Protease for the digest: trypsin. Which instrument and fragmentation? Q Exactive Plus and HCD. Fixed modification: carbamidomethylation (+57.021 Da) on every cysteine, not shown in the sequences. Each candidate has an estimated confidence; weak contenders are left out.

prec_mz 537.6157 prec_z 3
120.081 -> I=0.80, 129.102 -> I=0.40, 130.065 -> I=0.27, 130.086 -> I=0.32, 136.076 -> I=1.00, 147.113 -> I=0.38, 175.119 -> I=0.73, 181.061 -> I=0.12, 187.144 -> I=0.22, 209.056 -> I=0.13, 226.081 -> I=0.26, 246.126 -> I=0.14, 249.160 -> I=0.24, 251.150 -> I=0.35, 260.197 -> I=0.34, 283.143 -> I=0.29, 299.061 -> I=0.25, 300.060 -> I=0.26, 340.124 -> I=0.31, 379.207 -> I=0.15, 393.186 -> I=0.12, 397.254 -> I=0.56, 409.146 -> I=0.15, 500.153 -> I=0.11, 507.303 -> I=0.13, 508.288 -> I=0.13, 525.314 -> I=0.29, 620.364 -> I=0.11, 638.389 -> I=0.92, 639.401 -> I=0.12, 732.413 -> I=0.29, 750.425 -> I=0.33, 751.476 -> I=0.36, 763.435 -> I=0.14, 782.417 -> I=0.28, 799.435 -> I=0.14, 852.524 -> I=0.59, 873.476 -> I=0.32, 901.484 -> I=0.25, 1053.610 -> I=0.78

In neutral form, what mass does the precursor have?
Take the m/z, subtract 1.00728, multiply what remains by 3, and you get 1609.825 Da.

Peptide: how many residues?
13 residues.

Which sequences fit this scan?
ENNCLQTLLQHLK, confident, 99%

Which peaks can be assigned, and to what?
147.113: y1; 260.197: y2; 397.254: y3; 525.314: y4; 638.389: y5; 751.476: y6; 852.524: y7; 129.102: y1-H2O; 130.086: y1-NH3; 507.303: y4-H2O; 508.288: y4-NH3; 226.081: b2-H2O; 340.124: b3-H2O; 500.153: b4-H2O; 379.207: internal LQH

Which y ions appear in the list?
y1, y2, y3, y4, y5, y6 and y7.

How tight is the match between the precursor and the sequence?
The expected m/z is 537.6155, making the error +0.4 ppm.

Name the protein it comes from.
Adenomatous polyposis coli protein (Apc, Q61315), residues 656 to 668.

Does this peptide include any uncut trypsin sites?
There are none.